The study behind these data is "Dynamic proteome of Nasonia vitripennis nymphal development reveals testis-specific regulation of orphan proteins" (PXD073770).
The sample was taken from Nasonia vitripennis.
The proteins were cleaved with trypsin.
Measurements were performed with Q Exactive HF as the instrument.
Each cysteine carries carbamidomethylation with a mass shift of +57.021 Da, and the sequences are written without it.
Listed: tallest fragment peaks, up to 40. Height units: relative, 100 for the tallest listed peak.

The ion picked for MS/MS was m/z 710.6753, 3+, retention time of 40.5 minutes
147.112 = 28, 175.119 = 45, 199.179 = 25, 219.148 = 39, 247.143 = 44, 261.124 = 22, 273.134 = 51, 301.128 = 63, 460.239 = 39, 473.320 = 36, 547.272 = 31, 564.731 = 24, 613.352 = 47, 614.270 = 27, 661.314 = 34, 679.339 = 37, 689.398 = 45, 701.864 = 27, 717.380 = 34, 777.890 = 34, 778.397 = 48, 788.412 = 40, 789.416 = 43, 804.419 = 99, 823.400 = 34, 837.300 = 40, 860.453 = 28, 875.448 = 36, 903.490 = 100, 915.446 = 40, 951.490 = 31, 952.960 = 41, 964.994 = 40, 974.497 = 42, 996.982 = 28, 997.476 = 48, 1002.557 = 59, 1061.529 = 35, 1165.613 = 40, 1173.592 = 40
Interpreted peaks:
175.119	y1 +R
473.320	y4 +KIG
689.398	y6 +TD
804.419	y7 +D
903.490	y8 +V
1002.557	y9 +V
1165.613	y10 +Y
915.446	y15++
996.982	y16++ +Y
301.128	b2 +HY
837.300	b6
564.731	b8++ +KY
614.270	b9++ +V
273.134	a2
997.476	y16++ M+1
Candidate: HYYDEEKYVVDTDKIGR [0.99]
Modifications: none | Chemical formula: C95H140N24O32 | Monoisotopic mass: 2129.0065 Da | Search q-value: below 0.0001 | Taxon: Nasonia vitripennis | Order not shown by the fragments: Y3-E6, T12-D13, K14-G16
Probable co-eluting peptide: VFAQNAAGLSPESK (2+, m/z 709.86): y1 147.112, b2 247.143, y4 460.239, y5 547.272, y7 717.380, y8 788.412